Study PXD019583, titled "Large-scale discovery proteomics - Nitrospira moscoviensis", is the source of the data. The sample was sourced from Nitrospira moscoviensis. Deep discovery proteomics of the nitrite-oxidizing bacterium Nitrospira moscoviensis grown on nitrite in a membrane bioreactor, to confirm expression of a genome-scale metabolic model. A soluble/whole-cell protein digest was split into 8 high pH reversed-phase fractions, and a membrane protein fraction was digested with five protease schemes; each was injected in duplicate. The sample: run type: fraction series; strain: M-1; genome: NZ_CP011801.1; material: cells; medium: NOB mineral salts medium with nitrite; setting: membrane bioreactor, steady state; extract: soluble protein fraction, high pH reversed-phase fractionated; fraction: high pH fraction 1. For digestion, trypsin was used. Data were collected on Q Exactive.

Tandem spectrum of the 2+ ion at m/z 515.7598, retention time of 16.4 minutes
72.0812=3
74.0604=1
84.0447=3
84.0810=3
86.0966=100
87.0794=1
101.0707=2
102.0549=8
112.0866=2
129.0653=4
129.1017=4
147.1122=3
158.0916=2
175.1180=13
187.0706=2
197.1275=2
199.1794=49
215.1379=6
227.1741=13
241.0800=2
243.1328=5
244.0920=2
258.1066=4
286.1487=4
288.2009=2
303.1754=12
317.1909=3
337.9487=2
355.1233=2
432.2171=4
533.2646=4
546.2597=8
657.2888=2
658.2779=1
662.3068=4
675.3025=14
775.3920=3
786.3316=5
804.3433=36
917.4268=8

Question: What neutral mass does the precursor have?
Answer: That works out to 1029.505 Da: (m/z − 1.00728) × 2.

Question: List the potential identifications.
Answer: LLEENEQR
Probability correct: 99%

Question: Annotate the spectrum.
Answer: y1 175.1180; y2 303.1754; y3 432.2171; y4 546.2597; y5 675.3025; y6 804.3433; y7 917.4268; b2 227.1741; y1-NH3 158.0916; y2-NH3 286.1487; y5-H2O 657.2888; y5-NH3 658.2779; y6-H2O 786.3316; a2 199.1794; internal-LE-CO 215.1379; internal-LE 243.1328; internal-EN 244.0920; immonium E-H2O 84.0447; immonium L/I 86.0966; immonium Q 101.0707; immonium E 102.0549; immonium R-NH3 112.0866
Apparently also in the isolation window: AGELETDAAR, charge 2, m/z 516.75; its peaks: b2 129.0653; b3 258.1066; y3 317.1909; y5 533.2646; y6 662.3068; y7 775.3920